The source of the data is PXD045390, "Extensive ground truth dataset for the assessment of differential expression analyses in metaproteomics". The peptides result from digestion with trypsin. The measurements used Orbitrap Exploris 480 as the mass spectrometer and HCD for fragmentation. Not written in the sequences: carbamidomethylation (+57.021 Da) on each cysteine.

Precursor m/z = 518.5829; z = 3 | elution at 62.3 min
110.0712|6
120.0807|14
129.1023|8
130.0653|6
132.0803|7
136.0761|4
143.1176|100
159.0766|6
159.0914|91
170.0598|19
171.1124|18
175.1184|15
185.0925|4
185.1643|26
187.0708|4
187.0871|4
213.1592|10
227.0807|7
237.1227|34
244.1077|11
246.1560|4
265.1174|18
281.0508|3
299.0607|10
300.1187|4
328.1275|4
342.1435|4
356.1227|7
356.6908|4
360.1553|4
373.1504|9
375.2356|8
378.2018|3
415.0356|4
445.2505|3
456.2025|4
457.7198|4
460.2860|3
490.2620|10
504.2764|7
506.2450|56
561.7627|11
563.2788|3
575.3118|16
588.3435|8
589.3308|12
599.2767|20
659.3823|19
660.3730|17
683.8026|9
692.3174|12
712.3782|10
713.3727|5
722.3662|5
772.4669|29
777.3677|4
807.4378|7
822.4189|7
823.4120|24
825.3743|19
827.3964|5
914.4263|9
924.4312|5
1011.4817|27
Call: GIWGEPSDHAESIR
Assignment confidence: 99%
Other candidates: none found
Modified residues: none
Calculated monoisotopic mass: 1552.7270 Da
Error: -0.1 ppm
Matched intensity: 55%
Cleavages seen: 10 of 13
Order taken from the database: G1-I2, G4-E5, S12-I13
Marked peaks:
| m/z | ion |
|---|---|
| 175.1184 | y1 +R |
| 375.2356 | y3 +SI |
| 504.2764 | y4 +E |
| 575.3118 | y5 +A |
| 712.3782 | y6 +H |
| 356.6908 | y6^2+ |
| 827.3964 | y7 +D |
| 914.4263 | y8 +S |
| 457.7198 | y8^2+ |
| 1011.4817 | y9 +P |
| 506.2450 | y9^2+ |
| 599.2767 | y11^2+ +GE |
| 692.3174 | y12^2+ +W |
| 171.1124 | b2 +GI |
| 561.7627 | y10-H2O^2+ |
| 683.8026 | y12-NH3^2+ |
| 143.1176 | a2 |
| 777.3677 | prec^2+ |
| 159.0766 | int. GE-CO |
| 185.0925 | int. PS |
| 187.0708 | int. GE |
| 244.1077 | int. WG |
| 300.1187 | int. PSD |
| 373.1504 | int. WGE |
| 110.0712 | immonium H |
| 159.0914 | immonium W |
Further peaks fit a co-eluting peptide: TYLAQTLAR, 2+, precursor 518.79. Ions: y2 246.1560, b2 265.1174, b3 378.2018, y4 460.2860, y5 588.3435, y6 659.3823, y7 772.4669